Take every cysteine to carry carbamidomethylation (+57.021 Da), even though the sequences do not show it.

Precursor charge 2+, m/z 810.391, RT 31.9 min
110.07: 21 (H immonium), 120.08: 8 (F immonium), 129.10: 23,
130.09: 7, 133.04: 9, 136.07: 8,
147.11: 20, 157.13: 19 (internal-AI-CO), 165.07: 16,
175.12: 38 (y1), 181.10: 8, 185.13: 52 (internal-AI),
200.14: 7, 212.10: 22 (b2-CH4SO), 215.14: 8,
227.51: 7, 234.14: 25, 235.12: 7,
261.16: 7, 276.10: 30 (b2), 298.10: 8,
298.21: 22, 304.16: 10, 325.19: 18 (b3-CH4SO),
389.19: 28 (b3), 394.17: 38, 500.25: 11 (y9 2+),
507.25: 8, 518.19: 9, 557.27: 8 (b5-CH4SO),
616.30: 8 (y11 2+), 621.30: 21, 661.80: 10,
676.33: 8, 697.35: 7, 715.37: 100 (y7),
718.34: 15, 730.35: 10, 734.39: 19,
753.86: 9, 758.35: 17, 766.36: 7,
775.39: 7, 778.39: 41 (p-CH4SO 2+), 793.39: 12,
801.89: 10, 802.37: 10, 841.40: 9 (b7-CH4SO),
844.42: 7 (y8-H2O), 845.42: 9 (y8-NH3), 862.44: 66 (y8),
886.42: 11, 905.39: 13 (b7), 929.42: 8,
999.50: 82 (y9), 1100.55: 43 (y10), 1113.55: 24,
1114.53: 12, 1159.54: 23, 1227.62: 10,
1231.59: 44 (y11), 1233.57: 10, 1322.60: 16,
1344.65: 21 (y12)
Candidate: M[Oxidation]QIMTHFPGAISDR (confidence 99%)
PTMs: oxidation on M1; Calculated mass: 1618.7596 Da; Intensity explained: 57%; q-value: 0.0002; Protein's organism: Bos taurus; Neutral mass: 1618.767 Da

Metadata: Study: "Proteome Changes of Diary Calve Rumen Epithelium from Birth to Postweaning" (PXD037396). organism=Bos taurus. Enzyme used for proteolysis: trypsin. Peptides were fragmented with HCD and the spectra were recorded on Q Exactive HF.